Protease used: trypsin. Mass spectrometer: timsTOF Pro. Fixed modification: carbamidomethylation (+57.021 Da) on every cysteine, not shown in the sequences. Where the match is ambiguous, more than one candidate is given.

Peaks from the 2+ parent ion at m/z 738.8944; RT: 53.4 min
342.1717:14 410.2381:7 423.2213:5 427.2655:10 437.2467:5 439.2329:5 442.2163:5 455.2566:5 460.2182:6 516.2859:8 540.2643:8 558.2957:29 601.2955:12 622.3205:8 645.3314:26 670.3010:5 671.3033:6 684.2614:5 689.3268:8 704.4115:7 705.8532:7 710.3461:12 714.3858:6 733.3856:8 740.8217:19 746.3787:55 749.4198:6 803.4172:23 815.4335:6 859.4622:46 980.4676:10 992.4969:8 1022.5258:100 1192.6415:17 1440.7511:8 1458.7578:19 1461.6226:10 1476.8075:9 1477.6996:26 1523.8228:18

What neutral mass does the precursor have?
Multiplying (m/z − 1.00728) by 2 gives a neutral mass of 1475.774 Da.

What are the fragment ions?
y5 (558.2957), y6 (645.3314), y7 (746.3787), y8 (859.4622), y9 (1022.5258), y11 (1192.6415), b4 (342.1717), b5 (455.2566), b5-H2O (437.2467), b6-NH3 (601.2955), b7-NH3 (714.3858), b8-NH3 (815.4335), a5 (427.2655)

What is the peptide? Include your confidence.
  GNLGIYLTSPQGTR	0.99

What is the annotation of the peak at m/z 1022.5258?
The peak at m/z 1022.5258 belongs to y9, i.e. the last 9 residues (YLTSPQGTR), charge 1+.